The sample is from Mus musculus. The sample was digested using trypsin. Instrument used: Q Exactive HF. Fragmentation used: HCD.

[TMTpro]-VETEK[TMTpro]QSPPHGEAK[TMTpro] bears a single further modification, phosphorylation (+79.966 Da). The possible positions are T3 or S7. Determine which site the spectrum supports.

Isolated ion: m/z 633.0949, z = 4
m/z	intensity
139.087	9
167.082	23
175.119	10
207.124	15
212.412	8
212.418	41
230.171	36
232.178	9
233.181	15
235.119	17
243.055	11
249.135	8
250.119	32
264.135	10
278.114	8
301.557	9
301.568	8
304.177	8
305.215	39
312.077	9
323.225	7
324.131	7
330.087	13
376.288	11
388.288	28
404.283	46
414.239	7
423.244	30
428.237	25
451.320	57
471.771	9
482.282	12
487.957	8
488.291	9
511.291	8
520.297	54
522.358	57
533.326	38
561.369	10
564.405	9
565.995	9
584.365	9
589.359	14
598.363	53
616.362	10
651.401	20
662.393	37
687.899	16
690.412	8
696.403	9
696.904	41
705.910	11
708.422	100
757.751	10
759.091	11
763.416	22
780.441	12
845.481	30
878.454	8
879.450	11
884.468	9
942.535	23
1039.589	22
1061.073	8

The modification is on S7: [TMTpro]-VETEK[TMTpro]QS[Phospho]PPHGEAK[TMTpro]. Agreement with b5++ at 598.363, b6++ at 662.393 and b4 at 763.416 is found for S7 but not for T3.

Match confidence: 99%
Ions assigned: 207.124 (internal PH-CO), 235.119 (internal PH), 305.215 (intact tag), 324.131 (internal HGE), 376.288 (a1), 404.283 (b1), 414.239 (y5-H2O++), 423.244 (y5++), 451.320 (y1), 471.771 (y6++), 511.291 (y7-H2O++), 520.297 (y7++), 522.358 (y2), 533.326 (b2), 561.369 (internal K[TMTpro]Q), 589.359 (b5-H2O++), 598.363 (b5++), 616.362 (b3-H2O), 651.401 (y3), 662.393 (b6++), 690.412 (y4-H2O), 696.904 (b7-H3PO4++), 708.422 (y4), 763.416 (b4), 845.481 (y5), 942.535 (y6), 1039.589 (y7)